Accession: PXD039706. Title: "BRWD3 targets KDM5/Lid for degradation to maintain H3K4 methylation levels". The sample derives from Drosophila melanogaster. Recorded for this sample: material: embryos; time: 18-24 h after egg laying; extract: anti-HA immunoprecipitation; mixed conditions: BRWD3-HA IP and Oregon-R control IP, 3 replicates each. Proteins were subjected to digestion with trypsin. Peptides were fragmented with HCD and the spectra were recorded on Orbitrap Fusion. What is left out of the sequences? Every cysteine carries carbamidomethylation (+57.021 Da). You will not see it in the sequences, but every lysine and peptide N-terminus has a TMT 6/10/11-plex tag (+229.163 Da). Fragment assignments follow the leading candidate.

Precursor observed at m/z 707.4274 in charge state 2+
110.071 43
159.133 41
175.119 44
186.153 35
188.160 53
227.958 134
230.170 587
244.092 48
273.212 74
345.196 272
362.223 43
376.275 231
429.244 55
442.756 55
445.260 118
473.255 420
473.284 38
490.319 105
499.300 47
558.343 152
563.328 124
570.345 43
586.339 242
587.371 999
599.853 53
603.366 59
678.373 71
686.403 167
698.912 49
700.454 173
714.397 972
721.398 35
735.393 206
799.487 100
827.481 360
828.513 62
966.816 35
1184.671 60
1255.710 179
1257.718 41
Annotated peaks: y1 +K (376.275), y2 +N (490.319), y3 +P (587.371), y4 +I (700.454), y5 +Q (828.513), b1 +D (345.196), b2 +Q (473.255), b3 +I (586.339), b4 +Q (714.397), b5 +I (827.481), y3-NH3 (570.345), a2 (445.260), a3 (558.343), a4 (686.403), a5 (799.487), prec-NH3++ (698.912), intact tag (230.170)
Candidate: DQIQIPNK
Reliability: almost certain, 99%
PTMs: only the fixed ones; Chemical formula: C57[13C]8H110N14[15N]2O18; Monoisotopic mass: 1412.8393 Da; Precursor mass error: +0.7 ppm; Matched intensity: 76%; Bond coverage: 7 of 7; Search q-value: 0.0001; Organism: Drosophila melanogaster; Precursor neutral mass: 1412.840 Da; Residues whose order the peaks leave open: none